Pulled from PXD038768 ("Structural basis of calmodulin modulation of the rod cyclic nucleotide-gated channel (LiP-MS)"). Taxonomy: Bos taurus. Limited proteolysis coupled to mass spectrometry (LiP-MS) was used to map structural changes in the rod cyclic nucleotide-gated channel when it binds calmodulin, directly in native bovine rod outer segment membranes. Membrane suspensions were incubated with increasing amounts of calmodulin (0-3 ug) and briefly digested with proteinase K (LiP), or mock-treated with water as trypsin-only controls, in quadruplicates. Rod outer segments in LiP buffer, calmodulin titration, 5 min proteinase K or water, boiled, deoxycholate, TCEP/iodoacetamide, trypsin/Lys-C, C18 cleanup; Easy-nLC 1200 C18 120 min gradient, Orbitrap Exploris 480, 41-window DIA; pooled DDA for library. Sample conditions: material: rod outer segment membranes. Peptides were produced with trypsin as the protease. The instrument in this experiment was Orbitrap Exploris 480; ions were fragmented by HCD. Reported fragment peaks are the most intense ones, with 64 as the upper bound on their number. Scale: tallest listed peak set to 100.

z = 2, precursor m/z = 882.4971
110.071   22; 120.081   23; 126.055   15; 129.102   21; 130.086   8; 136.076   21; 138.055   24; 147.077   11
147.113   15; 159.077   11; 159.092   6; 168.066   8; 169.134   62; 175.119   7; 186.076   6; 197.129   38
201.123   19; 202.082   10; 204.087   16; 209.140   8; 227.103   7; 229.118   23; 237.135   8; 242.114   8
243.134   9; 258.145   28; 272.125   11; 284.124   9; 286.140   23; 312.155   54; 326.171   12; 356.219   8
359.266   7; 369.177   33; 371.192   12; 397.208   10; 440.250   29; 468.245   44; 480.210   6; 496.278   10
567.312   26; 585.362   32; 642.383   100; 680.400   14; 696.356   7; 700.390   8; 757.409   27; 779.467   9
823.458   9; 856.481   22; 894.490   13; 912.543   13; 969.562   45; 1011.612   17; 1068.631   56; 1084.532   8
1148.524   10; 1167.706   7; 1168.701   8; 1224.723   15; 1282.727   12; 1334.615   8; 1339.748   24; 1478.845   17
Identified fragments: 147.113 is y1 +K, 359.266 is y3 +LV, 642.383 is y5 +PE(cam), 757.409 is y6 +D, 856.481 is y7 +V, 969.562 is y8 +L, 1068.631 is y9 +V, 1167.706 is y10 +V, 1224.723 is y11 +G, 1339.748 is y12 +D, 229.118 is b2 +VE, 326.171 is b3 +P, 696.356 is b7, 129.102 is y1-H2O, 130.086 is y1-NH3, 201.123 is a2, 272.125 is internal VDG, 312.155 is internal PVD, 369.177 is internal PVDG, 371.192 is internal VDGV, 397.208 is internal PE(cam)L, 468.245 is internal PVDGV, 496.278 is internal PE(cam)LV, 567.312 is internal PVDGVV, 1168.701 is y10 isotope
Possible identities: {"VEPVDGVVLVDPE(cam)LVK": "moderate", "VEPVDGVVLVD(cam)PELVK": "very weak"}
The fragments leave the site open.
Observed mass: 1762.980 Da